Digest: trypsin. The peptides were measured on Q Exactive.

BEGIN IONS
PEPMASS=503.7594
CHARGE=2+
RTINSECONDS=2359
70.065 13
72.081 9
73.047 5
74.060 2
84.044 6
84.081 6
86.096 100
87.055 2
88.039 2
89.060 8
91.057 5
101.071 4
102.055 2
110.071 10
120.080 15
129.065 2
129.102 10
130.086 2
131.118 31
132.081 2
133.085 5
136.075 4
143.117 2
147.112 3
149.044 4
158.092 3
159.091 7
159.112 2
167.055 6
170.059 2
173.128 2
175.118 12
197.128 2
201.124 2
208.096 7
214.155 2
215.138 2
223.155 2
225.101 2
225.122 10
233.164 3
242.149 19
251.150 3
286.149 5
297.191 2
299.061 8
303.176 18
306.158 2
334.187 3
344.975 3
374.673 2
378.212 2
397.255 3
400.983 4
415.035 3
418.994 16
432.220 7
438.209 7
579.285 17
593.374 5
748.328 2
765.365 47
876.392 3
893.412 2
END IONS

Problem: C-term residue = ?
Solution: R = arginine.

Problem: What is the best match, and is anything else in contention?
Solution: LQWFEQR, 99%

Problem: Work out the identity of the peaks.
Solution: {"imm E-H2O": 84.044, "imm L/I": 86.096, "imm Q": 101.071, "imm E": 102.055, "imm F": 120.080, "y1-NH3": 158.092, "imm W": 159.091, "y1": 175.118, "a2": 214.155, "b2-NH3": 225.122, "b2": 242.149, "y2-NH3": 286.149, "y2": 303.176, "y5-NH3++": 374.673, "y3": 432.220, "y6-H2O++": 438.209, "y4": 579.285, "y5": 765.365, "y6-NH3": 876.392}

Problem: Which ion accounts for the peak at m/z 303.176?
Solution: The signal at m/z 303.176 corresponds to y2, namely the last 2 residues (QR), charge 1+.

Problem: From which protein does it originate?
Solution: Cytoplasmic 60S subunit biogenesis factor ZNF622 (ZNF622, A0A8P0THT0), residues 169 to 175.

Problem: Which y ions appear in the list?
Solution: y1, y2, y3, y4 and y5.

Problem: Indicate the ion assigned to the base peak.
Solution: The signal at m/z 86.096 is annotated imm L/I: the immonium ion of leucine or isoleucine.